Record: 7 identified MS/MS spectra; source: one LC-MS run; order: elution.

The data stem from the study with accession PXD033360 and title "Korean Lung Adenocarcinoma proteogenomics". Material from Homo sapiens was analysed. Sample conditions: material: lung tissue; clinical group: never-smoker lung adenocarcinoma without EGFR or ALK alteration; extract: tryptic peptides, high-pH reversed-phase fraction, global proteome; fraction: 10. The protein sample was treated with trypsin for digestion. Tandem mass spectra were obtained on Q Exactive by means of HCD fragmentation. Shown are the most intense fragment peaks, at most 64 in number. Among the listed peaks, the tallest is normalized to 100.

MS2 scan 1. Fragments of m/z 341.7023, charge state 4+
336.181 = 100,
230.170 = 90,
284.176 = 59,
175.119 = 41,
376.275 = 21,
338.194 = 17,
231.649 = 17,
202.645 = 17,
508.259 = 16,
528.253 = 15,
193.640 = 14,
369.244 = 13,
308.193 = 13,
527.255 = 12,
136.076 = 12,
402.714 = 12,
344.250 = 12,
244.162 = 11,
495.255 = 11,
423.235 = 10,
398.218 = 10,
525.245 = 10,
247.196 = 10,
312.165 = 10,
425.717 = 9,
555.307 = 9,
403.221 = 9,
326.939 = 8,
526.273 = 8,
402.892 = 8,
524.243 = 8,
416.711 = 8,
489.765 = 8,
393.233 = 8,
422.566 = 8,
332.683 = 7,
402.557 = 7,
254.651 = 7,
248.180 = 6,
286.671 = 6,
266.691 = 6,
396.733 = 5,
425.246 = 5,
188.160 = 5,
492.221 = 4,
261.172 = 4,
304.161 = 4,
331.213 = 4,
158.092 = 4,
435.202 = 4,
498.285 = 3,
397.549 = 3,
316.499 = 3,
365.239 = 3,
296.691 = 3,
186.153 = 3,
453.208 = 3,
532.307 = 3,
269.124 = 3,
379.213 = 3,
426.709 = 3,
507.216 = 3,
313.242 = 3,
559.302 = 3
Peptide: (+229.16)-REGMERK(+229.16)
Est. probability: 0.90
Next best: n/a
Modified residues: a TMT 6/10/11-plex tag on the N-terminus and a TMT 6/10/11-plex tag on K7
Chemical formula: C51[13C]8H104N16[15N]2O16S
Peak assignments:
mz,ion
230.170,cleaved tag
376.275,y1
193.640,b1²⁺
555.307,b3-NH3
416.711,b5²⁺
489.765,y6²⁺
286.671,b3²⁺
266.691,y2²⁺
396.733,y4²⁺
425.246,y5²⁺
331.213,y3²⁺
498.285,b2-NH3

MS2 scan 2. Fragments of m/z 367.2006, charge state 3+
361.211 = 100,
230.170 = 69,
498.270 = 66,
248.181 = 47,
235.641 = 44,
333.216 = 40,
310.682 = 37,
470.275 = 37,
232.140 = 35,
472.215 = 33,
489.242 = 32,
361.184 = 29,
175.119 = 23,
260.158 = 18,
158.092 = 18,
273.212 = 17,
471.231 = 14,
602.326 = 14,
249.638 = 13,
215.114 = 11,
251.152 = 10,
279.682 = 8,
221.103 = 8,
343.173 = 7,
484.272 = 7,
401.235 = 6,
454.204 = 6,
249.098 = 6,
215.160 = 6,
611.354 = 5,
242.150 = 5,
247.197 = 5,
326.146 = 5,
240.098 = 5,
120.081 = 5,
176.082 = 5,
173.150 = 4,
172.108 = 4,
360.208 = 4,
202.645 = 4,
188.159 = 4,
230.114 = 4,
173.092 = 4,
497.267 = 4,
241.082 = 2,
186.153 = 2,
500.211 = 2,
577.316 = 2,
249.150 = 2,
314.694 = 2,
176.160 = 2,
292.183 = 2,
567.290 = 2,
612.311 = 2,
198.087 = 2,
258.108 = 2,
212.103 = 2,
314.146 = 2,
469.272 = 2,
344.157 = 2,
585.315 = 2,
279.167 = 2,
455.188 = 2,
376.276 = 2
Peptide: (+229.16)-MHLQEGR
Est. probability: 0.99
Next best: n/a
Modified residues: a TMT 6/10/11-plex tag on the N-terminus
Chemical formula: C43[13C]4H79N14[15N]O13S
Peak assignments:
mz,ion
361.211,b1
230.170,cleaved tag
498.270,b2
333.216,a1
470.275,a2
232.140,y2
472.215,y4-NH3
489.242,y4
361.184,y3
175.119,y1
158.092,y1-NH3
471.231,y4-H2O
602.326,y5
249.638,b2²⁺
215.114,y2-NH3
251.152,int. HL
343.173,y3-H2O
611.354,b3
242.150,int. LQ
240.098,int. QE-H2O
230.114,int. QE-CO
258.108,int. QE
344.157,y3-NH3

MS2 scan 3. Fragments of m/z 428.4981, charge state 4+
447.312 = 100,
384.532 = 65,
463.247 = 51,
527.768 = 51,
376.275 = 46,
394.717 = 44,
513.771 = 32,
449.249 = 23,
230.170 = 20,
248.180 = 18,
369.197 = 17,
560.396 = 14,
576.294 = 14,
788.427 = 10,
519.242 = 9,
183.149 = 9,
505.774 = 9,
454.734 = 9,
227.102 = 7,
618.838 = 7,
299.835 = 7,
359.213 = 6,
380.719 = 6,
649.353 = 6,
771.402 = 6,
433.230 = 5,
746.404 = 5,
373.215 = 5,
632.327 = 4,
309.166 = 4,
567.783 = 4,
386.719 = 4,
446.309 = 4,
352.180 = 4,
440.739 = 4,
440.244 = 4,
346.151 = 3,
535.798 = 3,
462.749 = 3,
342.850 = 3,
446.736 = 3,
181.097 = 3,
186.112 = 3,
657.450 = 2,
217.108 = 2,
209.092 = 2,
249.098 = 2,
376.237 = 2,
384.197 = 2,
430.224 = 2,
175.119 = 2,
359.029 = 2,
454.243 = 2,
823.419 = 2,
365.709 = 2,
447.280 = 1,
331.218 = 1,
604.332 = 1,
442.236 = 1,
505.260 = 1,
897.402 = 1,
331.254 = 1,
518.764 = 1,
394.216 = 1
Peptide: (+229.16)-EC(+57.02)IRHEPLAK(+229.16)
Est. probability: 0.99
Next best: n/a
Modified residues: a TMT 6/10/11-plex tag on the N-terminus, carbamidomethylation on C2 and a TMT 6/10/11-plex tag on K10
Chemical formula: C69[13C]8H129N19[15N]2O20S
Peak assignments:
mz,ion
447.312,y2
384.532,b7³⁺
463.247,b5²⁺
527.768,b6²⁺
376.275,y1
394.717,b4²⁺
230.170,cleaved tag
560.396,y3
576.294,b7²⁺
788.427,b4
519.242,b2
454.734,b5-NH3²⁺
227.102,int. EP
359.213,b1
771.402,b4-NH3
632.327,b3
309.166,b5³⁺
567.783,b7-NH3²⁺
352.180,b6³⁺
657.450,y4
209.092,int. EP-H2O
430.224,int. C(+57.02)IR
454.243,b5-H2O²⁺
331.218,a1
604.332,a3
518.764,b6-H2O²⁺

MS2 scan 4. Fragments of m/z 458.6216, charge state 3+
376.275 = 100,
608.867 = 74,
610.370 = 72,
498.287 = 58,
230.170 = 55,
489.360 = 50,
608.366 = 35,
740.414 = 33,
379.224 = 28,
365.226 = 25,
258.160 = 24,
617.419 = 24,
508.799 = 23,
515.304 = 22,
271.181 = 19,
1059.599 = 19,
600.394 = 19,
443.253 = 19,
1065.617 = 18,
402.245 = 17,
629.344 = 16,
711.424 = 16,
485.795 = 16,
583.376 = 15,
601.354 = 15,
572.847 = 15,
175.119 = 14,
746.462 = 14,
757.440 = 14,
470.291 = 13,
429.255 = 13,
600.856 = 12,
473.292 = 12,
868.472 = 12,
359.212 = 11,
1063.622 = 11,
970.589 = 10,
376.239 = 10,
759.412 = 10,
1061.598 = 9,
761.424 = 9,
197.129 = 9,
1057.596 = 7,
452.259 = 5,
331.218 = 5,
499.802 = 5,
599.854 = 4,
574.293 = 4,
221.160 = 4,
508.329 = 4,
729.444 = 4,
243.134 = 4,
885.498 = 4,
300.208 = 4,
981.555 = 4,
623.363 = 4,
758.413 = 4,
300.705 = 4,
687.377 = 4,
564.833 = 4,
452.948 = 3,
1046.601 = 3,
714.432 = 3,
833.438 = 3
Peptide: (+229.16)-ERLEQIK(+229.16)
Est. probability: 0.98
Next best: n/a
Modified residues: a TMT 6/10/11-plex tag on the N-terminus and a TMT 6/10/11-plex tag on K7
Chemical formula: C55[13C]8H110N14[15N]2O17
Peak assignments:
mz,ion
376.275,y1
498.287,b2-NH3
230.170,cleaved tag
489.360,y2
740.414,b4-NH3
379.224,b4²⁺
258.160,b2²⁺
617.419,y3
443.253,b5²⁺
746.462,y4
757.440,b4
868.472,b5-NH3
359.212,b1
331.218,a1
508.329,y6²⁺
729.444,a4
243.134,int. LE
885.498,b5
981.555,b6-NH3
452.948,precursor-NH3³⁺

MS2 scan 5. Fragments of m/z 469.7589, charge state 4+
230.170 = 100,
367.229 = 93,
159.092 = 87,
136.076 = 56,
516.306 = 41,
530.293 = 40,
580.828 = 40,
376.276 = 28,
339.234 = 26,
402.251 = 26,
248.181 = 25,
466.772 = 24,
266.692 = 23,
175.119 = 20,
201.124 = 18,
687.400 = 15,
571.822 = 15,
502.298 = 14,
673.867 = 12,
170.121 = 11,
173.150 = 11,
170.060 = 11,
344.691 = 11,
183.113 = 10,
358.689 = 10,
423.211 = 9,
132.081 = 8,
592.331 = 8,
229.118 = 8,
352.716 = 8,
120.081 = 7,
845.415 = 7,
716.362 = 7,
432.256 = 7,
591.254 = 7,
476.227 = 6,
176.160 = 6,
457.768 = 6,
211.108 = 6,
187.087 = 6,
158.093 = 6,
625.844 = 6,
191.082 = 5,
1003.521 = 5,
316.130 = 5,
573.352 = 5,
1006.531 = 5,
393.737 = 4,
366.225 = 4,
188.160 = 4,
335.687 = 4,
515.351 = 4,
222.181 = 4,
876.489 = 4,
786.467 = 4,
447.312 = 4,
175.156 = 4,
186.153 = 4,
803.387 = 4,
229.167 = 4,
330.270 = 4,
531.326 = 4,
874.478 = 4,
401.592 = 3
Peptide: (+229.16)-HYWEVEVGDRK(+229.16)
Est. probability: 0.99
Next best: n/a
Modified residues: a TMT 6/10/11-plex tag on the N-terminus and a TMT 6/10/11-plex tag on K11
Chemical formula: C80[13C]8H132N20[15N]2O23
Peak assignments:
mz,ion
230.170,cleaved tag
367.229,b1
159.092,imm(W)
136.076,imm(Y)
516.306,y7²⁺
530.293,b2
580.828,y8²⁺
376.276,y1
339.234,a1
402.251,y5²⁺
466.772,y6²⁺
266.692,y2²⁺
201.124,int. EV-CO
687.400,y4-NH3
571.822,y8-H2O²⁺
502.298,a2
673.867,y9²⁺
358.689,b3²⁺
423.211,b4²⁺
229.118,int. EV
352.716,y4²⁺
845.415,b4
457.768,y6-H2O²⁺
211.108,int. EV-H2O
316.130,int. WE
393.737,y5-NH3²⁺
515.351,y2-NH3
786.467,y5-NH3

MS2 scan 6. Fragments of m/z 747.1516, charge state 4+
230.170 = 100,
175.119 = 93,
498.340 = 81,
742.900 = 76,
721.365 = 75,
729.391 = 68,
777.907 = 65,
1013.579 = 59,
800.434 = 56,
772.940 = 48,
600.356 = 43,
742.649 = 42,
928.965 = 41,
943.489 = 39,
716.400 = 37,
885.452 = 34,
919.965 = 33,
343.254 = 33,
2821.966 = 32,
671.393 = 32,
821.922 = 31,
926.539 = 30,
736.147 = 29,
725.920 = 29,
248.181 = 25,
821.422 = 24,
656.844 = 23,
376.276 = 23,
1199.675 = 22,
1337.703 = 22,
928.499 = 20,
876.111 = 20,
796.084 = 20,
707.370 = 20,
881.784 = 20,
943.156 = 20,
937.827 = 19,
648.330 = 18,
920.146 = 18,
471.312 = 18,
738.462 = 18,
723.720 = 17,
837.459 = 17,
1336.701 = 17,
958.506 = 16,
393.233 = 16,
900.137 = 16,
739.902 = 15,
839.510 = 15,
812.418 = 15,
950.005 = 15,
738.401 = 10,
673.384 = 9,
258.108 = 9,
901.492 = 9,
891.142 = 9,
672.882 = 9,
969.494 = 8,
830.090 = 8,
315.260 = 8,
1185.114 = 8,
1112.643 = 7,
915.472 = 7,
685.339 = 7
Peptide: (+229.16)-LQEAENRNQELSQSVSSTTRPLLR
Est. probability: 0.99
Next best: n/a
Modified residues: a TMT 6/10/11-plex tag on the N-terminus
Chemical formula: C121[13C]4H214N39[15N]O44
Peak assignments:
mz,ion
230.170,cleaved tag
175.119,y1
498.340,y4
742.900,precursor-NH3⁴⁺
721.365,b10²⁺
729.391,y19³⁺
777.907,b11²⁺
1013.579,y9-NH3
800.434,b5
772.940,y14²⁺
600.356,b3
742.649,precursor-H2O⁴⁺
928.965,b14²⁺
716.400,y13²⁺
885.452,b13²⁺
919.965,b14-H2O²⁺
343.254,b1
671.393,b4
821.922,b12²⁺ M+1
926.539,y8-NH3
821.422,b12²⁺
656.844,b9²⁺
1199.675,y11-NH3
796.084,y21³⁺
881.784,y23³⁺
937.827,b23³⁺
648.330,b9-NH3²⁺
471.312,b2
738.462,y6-NH3
837.459,y15²⁺
958.506,y17²⁺
900.137,b22³⁺
839.510,y7-NH3
812.418,b12-H2O²⁺
950.005,y17-NH3²⁺
673.384,y12²⁺ M+1
258.108,int. QE
901.492,y16²⁺
672.882,y12²⁺
969.494,b15-H2O²⁺
830.090,b20³⁺
315.260,a1
1185.114,y21-NH3²⁺
1112.643,y10-NH3

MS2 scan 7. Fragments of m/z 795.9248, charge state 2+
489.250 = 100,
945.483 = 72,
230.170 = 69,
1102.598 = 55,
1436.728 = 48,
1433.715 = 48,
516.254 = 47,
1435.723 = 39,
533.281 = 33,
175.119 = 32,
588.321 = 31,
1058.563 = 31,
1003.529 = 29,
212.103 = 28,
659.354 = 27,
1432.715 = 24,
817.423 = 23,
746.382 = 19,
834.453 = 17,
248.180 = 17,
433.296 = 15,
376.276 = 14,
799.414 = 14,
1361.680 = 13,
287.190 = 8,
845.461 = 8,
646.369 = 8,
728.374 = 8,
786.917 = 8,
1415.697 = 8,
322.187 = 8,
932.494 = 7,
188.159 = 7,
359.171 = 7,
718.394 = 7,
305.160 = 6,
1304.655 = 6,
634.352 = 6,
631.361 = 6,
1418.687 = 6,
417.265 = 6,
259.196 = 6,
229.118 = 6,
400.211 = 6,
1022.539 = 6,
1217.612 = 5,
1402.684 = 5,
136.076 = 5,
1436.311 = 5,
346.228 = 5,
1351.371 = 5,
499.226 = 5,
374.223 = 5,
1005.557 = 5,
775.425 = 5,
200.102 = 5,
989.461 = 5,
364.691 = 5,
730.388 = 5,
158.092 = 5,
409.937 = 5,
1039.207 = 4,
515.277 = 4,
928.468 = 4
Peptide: (+229.16)-GSDVASAQLPNFR
Est. probability: 0.99
Next best: n/a
Modified residues: a TMT 6/10/11-plex tag on the N-terminus
Chemical formula: C66[13C]4H112N19[15N]O22
Peak assignments:
mz,ion
489.250,b3
945.483,b8
230.170,cleaved tag
1102.598,y10
516.254,y4-NH3
533.281,y4
175.119,y1
588.321,b4
1058.563,b9
1003.529,y9
212.103,int. PN
659.354,b5
817.423,b7
746.382,b6
799.414,b7-H2O
287.190,b1
845.461,y7
646.369,y5
728.374,b6-H2O
786.917,precursor-H2O²⁺
322.187,y2
932.494,y8
359.171,int. PNF
718.394,a6
305.160,y2-NH3
1304.655,y12
631.361,a5
259.196,a1
346.228,a2
374.223,b2
200.102,int. AQ
158.092,y1-NH3